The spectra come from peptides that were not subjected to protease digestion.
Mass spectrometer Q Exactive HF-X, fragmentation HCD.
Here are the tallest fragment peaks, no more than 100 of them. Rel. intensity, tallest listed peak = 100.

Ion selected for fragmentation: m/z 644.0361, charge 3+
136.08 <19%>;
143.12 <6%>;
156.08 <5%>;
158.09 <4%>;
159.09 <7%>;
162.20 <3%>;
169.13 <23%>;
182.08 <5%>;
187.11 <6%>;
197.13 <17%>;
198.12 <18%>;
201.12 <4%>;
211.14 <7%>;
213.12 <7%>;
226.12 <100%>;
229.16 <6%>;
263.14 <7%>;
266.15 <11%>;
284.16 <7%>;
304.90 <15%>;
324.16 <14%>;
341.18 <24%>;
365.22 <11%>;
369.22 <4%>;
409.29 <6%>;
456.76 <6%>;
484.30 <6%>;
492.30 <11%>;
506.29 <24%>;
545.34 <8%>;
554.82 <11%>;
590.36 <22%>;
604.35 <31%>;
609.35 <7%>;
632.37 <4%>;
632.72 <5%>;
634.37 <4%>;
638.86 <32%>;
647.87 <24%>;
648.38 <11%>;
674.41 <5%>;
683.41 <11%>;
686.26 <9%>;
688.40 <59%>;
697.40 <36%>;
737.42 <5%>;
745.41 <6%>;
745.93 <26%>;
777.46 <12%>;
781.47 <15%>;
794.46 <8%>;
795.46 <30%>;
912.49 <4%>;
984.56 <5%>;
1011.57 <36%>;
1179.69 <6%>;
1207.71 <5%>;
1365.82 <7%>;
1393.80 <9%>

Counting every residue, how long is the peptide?
18 residues long.

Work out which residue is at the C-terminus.
P = proline.

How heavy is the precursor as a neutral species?
The m/z less the proton mass (1.00728), all multiplied by 3, is 1929.086 Da.

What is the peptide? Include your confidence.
{"VPVDRPIPHPVSVPVPQP": "near certain, 99%"}

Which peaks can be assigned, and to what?
a2	169.13
int. VS	187.11
b2	197.13
int. PI	211.14
y2-H2O	226.12
int. PVS-H2O	266.15
int. PVS	284.16
y3-NH3	324.16
y3	341.18
b9^2	506.29
b10^2	554.82
b11^2	604.35
b12-H2O^2	638.86
b12^2	647.87
b13-H2O^2	688.40
b13^2	697.40
b14-NH3^2	737.42
b14^2	745.93
b7	777.46
b15^2	795.46
b9	1011.57
b11	1207.71
b13	1393.80

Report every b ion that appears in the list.
b2, b7, b9, b10, b11, b12, b13, b14 and b15.

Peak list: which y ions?
y3.